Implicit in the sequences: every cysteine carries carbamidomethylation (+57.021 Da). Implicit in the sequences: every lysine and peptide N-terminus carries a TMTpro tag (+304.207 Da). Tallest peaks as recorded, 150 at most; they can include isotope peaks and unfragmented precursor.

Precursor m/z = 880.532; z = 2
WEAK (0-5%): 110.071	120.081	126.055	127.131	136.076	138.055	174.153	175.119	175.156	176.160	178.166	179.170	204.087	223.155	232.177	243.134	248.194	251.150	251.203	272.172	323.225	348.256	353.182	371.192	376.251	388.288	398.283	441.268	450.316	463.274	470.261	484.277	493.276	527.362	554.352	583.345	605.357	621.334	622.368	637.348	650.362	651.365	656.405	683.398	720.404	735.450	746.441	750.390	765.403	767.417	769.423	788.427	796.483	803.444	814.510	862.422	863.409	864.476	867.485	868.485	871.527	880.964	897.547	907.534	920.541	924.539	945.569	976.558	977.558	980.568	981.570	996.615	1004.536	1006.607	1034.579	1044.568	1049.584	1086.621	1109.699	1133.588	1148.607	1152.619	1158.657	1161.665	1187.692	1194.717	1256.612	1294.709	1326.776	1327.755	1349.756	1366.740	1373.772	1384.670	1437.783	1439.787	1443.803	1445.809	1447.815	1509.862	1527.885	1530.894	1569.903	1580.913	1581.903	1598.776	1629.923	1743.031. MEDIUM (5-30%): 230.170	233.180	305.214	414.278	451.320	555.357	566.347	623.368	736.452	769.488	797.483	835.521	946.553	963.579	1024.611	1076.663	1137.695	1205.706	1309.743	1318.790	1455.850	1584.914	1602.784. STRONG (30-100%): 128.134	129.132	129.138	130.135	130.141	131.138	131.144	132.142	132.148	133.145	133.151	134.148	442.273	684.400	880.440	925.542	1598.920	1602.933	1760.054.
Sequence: HIEIQVLGDK (high)
Modified residues: only the fixed ones
Intensity explained: 79%
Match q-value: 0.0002
Protein: Propionyl-CoA carboxylase alpha chain, mitochondrial (Pcca, P14882)
Stretches of unproven order: none
Identified fragments:
1760.054 → parent
131.138 → reporter
128.134 → reporter
132.142 → reporter
129.132 → reporter
129.138 → reporter
132.148 → reporter
134.148 → reporter
130.141 → reporter
130.135 → reporter
131.144 → reporter
133.145 → reporter
133.151 → reporter
442.273 → b1
684.400 → b3
925.542 → b5
1024.611 → b6
451.320 → y1
736.452 → y4
623.368 → y3
797.483 → b4
555.357 → b2
1137.695 → b7
1205.706 → y8
963.579 → y6
1309.743 → b9
835.521 → y5
1318.790 → y9
1076.663 → y7
414.278 → a1
305.214 → intact tag
566.347 → y2
769.488 → a4
946.553 → y6-NH3
527.362 → a2
996.615 → a6
1194.717 → b8
656.405 → a3
871.527 → parent-H2O++
897.547 → a5
110.071 → imm(H)
1187.692 → y8-H2O
945.569 → y6-H2O
1109.699 → a7
463.274 → b5++
371.192 → int EIQ
907.534 → b5-H2O
470.261 → int EIQV
127.131 → reporter
605.357 → y3-H2O
353.182 → int EIQ-H2O
243.134 → int IE
1006.607 → b6-H2O
484.277 → int IEIQ

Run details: Derived from Rattus norvegicus. Experimental condition: material: hippocampus; time: aged (70 weeks old at start); tmt mix: ethanol gavage and water gavage rats; fraction: 17. Digestion protease: trypsin. Acquired on Q Exactive HF.